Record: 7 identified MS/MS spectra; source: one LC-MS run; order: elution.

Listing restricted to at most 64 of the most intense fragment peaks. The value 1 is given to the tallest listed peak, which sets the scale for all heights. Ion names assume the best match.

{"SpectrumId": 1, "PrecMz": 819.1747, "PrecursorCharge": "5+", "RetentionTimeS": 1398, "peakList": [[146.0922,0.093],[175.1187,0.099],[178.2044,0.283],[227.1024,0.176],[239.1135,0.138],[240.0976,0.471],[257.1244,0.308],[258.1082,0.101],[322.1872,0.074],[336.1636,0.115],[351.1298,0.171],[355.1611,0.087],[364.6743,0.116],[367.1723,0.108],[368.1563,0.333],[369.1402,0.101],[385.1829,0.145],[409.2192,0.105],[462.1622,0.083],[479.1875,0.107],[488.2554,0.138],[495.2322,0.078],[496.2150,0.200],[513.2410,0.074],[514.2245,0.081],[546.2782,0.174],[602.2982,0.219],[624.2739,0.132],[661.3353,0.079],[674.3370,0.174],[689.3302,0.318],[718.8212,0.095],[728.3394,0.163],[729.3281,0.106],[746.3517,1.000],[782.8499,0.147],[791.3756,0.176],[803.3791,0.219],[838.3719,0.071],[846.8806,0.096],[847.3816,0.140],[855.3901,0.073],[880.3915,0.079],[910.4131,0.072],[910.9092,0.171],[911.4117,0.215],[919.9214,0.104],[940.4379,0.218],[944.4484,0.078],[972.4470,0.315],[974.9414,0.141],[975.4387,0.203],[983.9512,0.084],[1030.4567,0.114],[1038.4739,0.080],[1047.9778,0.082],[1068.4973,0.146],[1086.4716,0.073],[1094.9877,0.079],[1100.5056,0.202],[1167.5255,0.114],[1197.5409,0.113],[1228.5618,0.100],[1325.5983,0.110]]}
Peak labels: y1 = 175.1187 | int PE = 227.1024 | int EQ-H2O = 240.0976 | int QQ = 257.1244 | int EQ = 258.1082 | y2 = 322.1872 | int PEQ = 355.1611 | int QQQ = 385.1829 | y3 = 409.2192 | b2 = 488.2554 | int QQQQ = 513.2410 | int EQQQ = 514.2245 | y4 = 546.2782 | b3 = 602.2982 | a4 = 661.3353 | y5 = 674.3370 | b4 = 689.3302 | y11-NH3++ = 718.8212 | b5-H2O = 728.3394 | b5-NH3 = 729.3281 | b5 = 746.3517 | y12-NH3++ = 782.8499 | y6 = 803.3791 | y13-NH3++ = 846.8806 | y13-NH3++ 13C = 847.3816 | y13++ = 855.3901 | y14-H2O++ = 910.4131 | y14-NH3++ = 910.9092 | y14-NH3++ 13C = 911.4117 | y7 = 940.4379 | a7 = 944.4484 | b7 = 972.4470 | y15-NH3++ = 974.9414 | y15-NH3++ 13C = 975.4387 | y16-H2O++ = 1038.4739 | y8 = 1068.4973 | b8 = 1100.5056 | y9 = 1197.5409 | b9 = 1228.5618 | y10 = 1325.5983
Putative IDs: {"[+229.1629]-EENSGPEQQQQQEQQQQQQQQQEQHEQHSFR with an M+1 precursor": "85%", "[+229.1629]-EENSGPEQQQQQEQQQQQ[+0.9840]QQQQEQHEQHSFR": "5%"}
Either deamidation, or the instrument picked a heavier isotope.

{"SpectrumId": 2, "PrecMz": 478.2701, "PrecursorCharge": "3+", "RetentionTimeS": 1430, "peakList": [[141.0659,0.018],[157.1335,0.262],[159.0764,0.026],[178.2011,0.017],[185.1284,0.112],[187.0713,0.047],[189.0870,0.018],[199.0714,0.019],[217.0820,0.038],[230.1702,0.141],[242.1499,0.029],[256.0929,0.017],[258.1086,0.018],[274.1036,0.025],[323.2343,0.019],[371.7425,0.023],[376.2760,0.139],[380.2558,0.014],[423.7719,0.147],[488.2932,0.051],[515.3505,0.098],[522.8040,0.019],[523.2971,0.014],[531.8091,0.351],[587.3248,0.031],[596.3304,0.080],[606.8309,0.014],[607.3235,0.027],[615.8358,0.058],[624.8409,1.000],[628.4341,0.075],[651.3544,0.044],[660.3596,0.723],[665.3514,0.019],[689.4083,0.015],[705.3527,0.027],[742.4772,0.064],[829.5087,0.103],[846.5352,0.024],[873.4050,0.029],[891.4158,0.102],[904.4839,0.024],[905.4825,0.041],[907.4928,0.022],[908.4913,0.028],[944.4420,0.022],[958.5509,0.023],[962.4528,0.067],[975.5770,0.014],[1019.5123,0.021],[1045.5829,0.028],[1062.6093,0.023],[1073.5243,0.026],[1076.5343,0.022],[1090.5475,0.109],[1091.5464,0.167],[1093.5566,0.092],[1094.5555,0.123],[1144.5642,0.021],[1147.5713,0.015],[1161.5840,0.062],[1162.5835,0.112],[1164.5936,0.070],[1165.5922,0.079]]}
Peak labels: a2 = 157.1335 | int GE-CO = 159.0764 | b2 = 185.1284 | int GE = 187.0713 | int ES-CO = 189.0870 | int ES-H2O = 199.0714 | int ES = 217.0820 | whole tag = 230.1702 | b3 = 242.1499 | int GES-H2O = 256.0929 | int AGE = 258.1086 | int GES = 274.1036 | y3++ = 323.2343 | y4-NH3++ = 371.7425 | y1 = 376.2760 | y4++ = 380.2558 | y5++ = 423.7719 | y6++ = 488.2932 | y2-NH3 = 515.3505 | y7-H2O++ = 522.8040 | y7-NH3++ = 523.2971 | y7++ = 531.8091 | y8-H2O++ = 587.3248 | y8++ = 596.3304 | y9-H2O++ = 615.8358 | y9++ = 624.8409 | y3-NH3 = 628.4341 | y10-H2O++ = 651.3544 | y10++ = 660.3596 | y4-NH3 = 742.4772 | y5-NH3 = 829.5087 | y5 = 846.5352 | y6-NH3 = 958.5509 | y6 = 975.5770 | y7-NH3 = 1045.5829 | y7 = 1062.6093
Putative IDs: {"LAGESESNLRK[+229.1629]": "99%"}

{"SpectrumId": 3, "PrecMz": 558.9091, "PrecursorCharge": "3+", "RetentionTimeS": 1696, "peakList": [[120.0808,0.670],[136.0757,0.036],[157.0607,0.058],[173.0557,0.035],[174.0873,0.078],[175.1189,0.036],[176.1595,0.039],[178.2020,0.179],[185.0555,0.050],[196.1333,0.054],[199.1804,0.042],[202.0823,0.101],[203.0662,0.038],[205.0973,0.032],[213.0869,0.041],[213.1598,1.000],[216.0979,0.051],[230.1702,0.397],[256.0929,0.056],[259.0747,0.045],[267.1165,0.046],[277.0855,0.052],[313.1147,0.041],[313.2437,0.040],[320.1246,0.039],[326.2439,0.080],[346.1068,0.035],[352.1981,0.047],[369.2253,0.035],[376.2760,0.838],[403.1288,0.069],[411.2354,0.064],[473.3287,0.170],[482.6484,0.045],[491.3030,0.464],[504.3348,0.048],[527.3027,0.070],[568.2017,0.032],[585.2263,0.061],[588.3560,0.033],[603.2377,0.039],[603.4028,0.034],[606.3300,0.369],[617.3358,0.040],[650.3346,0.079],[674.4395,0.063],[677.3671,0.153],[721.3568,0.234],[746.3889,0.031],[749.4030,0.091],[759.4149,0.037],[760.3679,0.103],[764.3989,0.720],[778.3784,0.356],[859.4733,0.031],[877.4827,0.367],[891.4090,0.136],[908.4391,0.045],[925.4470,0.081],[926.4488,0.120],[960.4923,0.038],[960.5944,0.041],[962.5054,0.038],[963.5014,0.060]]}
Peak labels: F immonium = 120.0808 | int GD = 173.0557 | a2 = 174.0873 | b2-NH3 = 185.0555 | b2 = 202.0823 | int FG = 205.0973 | int SQ = 216.0979 | whole tag = 230.1702 | int EM[+15.9949]-H2O = 259.0747 | int EM[+15.9949] = 277.0855 | b3-NH3 = 313.1147 | int FGD = 320.1246 | y1 = 376.2760 | y2 = 491.3030 | b6-H2O = 585.2263 | b6 = 603.2377 | y3 = 606.3300 | y4 = 721.3568 | y5-H2O = 760.3679 | y5 = 778.3784 | y6 = 925.4470
Putative IDs: {"NSQGSEM[+15.9949]FGDDDK[+229.1629]": "99%"}

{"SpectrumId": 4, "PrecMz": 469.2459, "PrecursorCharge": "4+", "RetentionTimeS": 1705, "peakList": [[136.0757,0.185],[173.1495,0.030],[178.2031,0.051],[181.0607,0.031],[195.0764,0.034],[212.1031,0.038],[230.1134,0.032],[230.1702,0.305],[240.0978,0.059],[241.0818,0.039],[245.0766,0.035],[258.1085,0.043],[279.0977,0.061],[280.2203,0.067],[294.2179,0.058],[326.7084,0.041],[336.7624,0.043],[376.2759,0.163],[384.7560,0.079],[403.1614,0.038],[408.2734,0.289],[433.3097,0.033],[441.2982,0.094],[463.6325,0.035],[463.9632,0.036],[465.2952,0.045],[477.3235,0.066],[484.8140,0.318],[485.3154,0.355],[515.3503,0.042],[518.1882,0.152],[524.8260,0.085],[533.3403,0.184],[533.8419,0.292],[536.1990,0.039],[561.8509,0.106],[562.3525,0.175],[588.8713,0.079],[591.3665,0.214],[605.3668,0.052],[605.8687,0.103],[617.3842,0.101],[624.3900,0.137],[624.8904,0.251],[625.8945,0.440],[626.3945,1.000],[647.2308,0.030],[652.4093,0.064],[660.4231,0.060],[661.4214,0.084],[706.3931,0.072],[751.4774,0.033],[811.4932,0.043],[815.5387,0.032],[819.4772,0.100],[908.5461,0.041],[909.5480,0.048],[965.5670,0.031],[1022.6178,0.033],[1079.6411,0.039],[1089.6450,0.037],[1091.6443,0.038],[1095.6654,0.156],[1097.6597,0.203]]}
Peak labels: Y immonium = 136.0757 | a2 = 230.1134 | whole tag = 230.1702 | b2-H2O = 240.0978 | b2-NH3 = 241.0818 | b2 = 258.1085 | y3-NH3++ = 326.7084 | y1 = 376.2759 | y4++ = 384.7560 | b3-H2O = 403.1614 | y5++ = 441.2982 | y6++ = 484.8140 | y6++ 13C = 485.3154 | y2-NH3 = 515.3503 | b4-H2O = 518.1882 | y7-NH3++ = 524.8260 | y7++ = 533.3403 | b4 = 536.1990 | y8++ = 561.8509 | y9++ = 605.3668 | b5-H2O = 647.2308 | y3-NH3 = 652.4093 | y4-NH3 = 751.4774
Putative IDs: {"QEYDESGPSIVHRK[+229.1629]": "99%"}

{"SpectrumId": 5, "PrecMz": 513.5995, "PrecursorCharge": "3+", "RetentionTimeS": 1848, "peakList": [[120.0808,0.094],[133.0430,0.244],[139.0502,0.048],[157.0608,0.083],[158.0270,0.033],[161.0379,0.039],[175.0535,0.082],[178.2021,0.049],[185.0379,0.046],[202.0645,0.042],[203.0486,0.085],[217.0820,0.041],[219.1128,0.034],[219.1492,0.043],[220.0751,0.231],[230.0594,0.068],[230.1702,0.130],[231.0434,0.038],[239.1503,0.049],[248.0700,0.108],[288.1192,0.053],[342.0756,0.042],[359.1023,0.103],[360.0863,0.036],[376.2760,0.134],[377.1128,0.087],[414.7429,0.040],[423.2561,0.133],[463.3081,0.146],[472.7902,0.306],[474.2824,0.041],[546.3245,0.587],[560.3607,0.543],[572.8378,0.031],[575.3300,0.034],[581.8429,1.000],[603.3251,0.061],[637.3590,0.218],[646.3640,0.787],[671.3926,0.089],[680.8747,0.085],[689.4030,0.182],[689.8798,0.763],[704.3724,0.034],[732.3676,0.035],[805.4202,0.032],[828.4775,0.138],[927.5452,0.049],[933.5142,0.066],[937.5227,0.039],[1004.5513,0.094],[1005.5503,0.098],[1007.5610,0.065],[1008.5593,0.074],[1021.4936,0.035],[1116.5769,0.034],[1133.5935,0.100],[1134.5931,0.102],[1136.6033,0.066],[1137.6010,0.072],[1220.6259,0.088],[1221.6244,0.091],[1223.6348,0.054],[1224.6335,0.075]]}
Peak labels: F immonium = 120.0808 | a1 = 133.0430 | int SE = 217.0820 | int AF = 219.1128 | a2 = 220.0751 | b2-H2O = 230.0594 | whole tag = 230.1702 | b2 = 248.0700 | int SEA = 288.1192 | b3-H2O = 359.1023 | y1 = 376.2760 | b3 = 377.1128 | y5-NH3++ = 414.7429 | y5++ = 423.2561 | y2 = 463.3081 | y6++ = 472.7902 | int AFVR = 474.2824 | y7++ = 546.3245 | y3 = 560.3607 | y8-H2O++ = 572.8378 | y8++ = 581.8429 | y9-H2O++ = 637.3590 | y9++ = 646.3640 | y4-H2O = 671.3926 | y10-H2O++ = 680.8747 | y4 = 689.4030 | y10++ = 689.8798 | y5-NH3 = 828.4775 | y6-NH3 = 927.5452
Putative IDs: {"C[+57.0215]SEAFVREPSK[+229.1629]": "99%"}

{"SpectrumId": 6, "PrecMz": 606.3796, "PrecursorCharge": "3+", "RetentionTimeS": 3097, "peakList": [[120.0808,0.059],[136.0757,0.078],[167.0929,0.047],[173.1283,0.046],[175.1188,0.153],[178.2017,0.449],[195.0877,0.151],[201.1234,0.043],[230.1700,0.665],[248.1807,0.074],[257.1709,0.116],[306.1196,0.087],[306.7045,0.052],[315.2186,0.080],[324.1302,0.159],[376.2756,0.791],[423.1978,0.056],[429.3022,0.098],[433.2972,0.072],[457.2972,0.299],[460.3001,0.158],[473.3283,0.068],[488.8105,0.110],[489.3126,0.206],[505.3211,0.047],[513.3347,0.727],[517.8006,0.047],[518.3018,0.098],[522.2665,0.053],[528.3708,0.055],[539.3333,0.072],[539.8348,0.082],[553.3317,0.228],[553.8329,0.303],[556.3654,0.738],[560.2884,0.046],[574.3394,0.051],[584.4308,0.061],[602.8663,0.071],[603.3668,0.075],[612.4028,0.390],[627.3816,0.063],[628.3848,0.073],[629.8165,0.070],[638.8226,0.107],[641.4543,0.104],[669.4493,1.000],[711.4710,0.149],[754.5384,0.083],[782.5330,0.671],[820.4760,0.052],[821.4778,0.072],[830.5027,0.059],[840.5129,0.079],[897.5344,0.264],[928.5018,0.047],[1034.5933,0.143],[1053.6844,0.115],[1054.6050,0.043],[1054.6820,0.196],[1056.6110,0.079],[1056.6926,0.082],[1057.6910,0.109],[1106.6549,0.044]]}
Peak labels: int HG-CO = 167.0929 | int HG = 195.0877 | whole tag = 230.1700 | y2++ = 257.1709 | int HGE-H2O = 306.1196 | y3++ = 306.7045 | int HGE = 324.1302 | y1 = 376.2756 | int HGEV = 423.1978 | a3 = 429.3022 | b3 = 457.2972 | b7++ = 460.3001 | b8++ = 488.8105 | b8++ 13C = 489.3126 | y2 = 513.3347 | y7++ = 517.8006 | y7++ 13C = 518.3018 | a4 = 528.3708 | b9++ = 553.3317 | b9++ 13C = 553.8329 | b4 = 556.3654 | y8++ = 574.3394 | b10++ = 602.8663 | b10++ 13C = 603.3668 | y3 = 612.4028 | a5 = 641.4543 | b5 = 669.4493 | y4 = 711.4710 | a6 = 754.5384 | b6 = 782.5330 | y5 = 840.5129 | y6 = 897.5344 | y7 = 1034.5933
Putative IDs: {"[+229.1629]-GGLVLIHGEVVHK[+229.1629] with an M+1 precursor": "99%"}

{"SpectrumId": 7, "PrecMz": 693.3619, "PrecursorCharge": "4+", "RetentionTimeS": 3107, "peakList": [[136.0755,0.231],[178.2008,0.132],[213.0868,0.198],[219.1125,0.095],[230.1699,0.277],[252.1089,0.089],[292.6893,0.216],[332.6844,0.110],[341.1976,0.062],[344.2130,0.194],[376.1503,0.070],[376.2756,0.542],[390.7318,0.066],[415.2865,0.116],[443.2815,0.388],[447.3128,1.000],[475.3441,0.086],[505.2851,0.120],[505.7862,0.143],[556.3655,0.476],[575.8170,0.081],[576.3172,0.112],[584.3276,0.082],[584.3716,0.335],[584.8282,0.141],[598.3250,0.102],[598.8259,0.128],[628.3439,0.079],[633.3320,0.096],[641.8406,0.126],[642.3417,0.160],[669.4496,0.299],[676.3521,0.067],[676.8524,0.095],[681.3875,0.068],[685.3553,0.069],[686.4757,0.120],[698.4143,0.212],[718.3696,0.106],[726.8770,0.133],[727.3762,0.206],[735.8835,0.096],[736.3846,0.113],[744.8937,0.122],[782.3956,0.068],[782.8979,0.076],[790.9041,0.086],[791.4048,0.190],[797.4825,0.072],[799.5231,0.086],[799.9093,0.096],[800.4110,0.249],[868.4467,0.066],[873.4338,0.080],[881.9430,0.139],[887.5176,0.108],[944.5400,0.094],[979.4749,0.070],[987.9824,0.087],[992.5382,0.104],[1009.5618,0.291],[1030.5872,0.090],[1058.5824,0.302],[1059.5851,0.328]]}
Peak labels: Y immonium = 136.0755 | int PD = 213.0868 | whole tag = 230.1699 | int NH = 252.1089 | y3++ = 292.6893 | y4-NH3++ = 341.1976 | b1 = 344.2130 | int YPD = 376.1503 | y1 = 376.2756 | y5-NH3++ = 390.7318 | a2 = 415.2865 | b2 = 443.2815 | y2 = 447.3128 | y7++ = 505.2851 | y7++ 13C = 505.7862 | b3 = 556.3655 | y3 = 584.3716 | b8++ = 598.3250 | b8++ 13C = 598.8259 | b9-NH3++ = 633.3320 | b9++ = 641.8406 | b9++ 13C = 642.3417 | b4 = 669.4496 | b10-H2O++ = 676.3521 | b10-H2O++ 13C = 676.8524 | y4-NH3 = 681.3875 | b10++ = 685.3553 | y4 = 698.4143 | b11-H2O++ = 726.8770 | b11-H2O++ 13C = 727.3762 | b11++ = 735.8835 | b11++ 13C = 736.3846 | b12-H2O++ = 790.9041 | y5 = 797.4825 | b12++ = 799.9093 | b5 = 887.5176 | b6 = 944.5400 | y7-NH3 = 992.5382 | y7 = 1009.5618 | a7 = 1030.5872 | b7 = 1058.5824 | b7 13C = 1059.5851
Putative IDs: {"[+229.1629]-NVIIW[+31.9898]GNHSSTQYPDVNHAK[+229.1629]": "90%"}

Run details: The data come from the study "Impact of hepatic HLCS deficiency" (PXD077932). The sample material stems from Mus musculus. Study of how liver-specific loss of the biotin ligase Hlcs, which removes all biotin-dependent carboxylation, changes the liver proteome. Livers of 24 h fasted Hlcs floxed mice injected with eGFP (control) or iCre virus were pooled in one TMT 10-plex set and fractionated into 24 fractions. Experimental condition: run type: fraction series; material: liver; genotype: Hlcs floxed; time: 24 h fasted; tmt mix: eGFP-injected control and iCre-injected Hlcs liver knockout; fraction: 10. Peptides were generated by digestion with trypsin. Instrument: Orbitrap Fusion Lumos (fragmentation by HCD).